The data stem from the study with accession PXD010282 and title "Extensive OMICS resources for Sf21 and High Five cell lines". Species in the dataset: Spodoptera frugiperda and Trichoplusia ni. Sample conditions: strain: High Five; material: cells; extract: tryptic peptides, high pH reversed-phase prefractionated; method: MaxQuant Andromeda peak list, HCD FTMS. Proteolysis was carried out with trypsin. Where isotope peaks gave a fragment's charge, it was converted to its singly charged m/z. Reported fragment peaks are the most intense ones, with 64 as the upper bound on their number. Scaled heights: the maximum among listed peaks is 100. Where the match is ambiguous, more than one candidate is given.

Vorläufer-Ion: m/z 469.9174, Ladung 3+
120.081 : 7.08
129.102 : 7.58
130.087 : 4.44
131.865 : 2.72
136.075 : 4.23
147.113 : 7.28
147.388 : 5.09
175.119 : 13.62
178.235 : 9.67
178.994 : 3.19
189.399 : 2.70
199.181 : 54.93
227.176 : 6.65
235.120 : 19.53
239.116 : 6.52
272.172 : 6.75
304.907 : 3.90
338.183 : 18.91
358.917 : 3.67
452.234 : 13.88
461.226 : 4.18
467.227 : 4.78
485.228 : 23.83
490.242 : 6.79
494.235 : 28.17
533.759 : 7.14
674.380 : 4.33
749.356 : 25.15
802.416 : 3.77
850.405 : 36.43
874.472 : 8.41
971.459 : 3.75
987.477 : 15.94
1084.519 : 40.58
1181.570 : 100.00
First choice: LIPPHTGPQEYR 65% / LLPPHTGPQEYR 35%
Precursor neutral mass: 1406.730 Da
What each peak is (top candidate): imm Y at 136.075 | y1 at 175.119 | a2 at 199.181 | b2 at 227.176 | internal PH at 235.120 | internal HT at 239.116 | y2 at 338.183 | y3 at 467.227 | y8-H2O^2+ at 485.228 | internal PPHTG at 490.242 | y8^2+ at 494.235 | y9-H2O^2+ at 533.759 | y6 at 749.356 | y7 at 850.405 | y8 at 987.477 | y9 at 1084.519 | y10 at 1181.570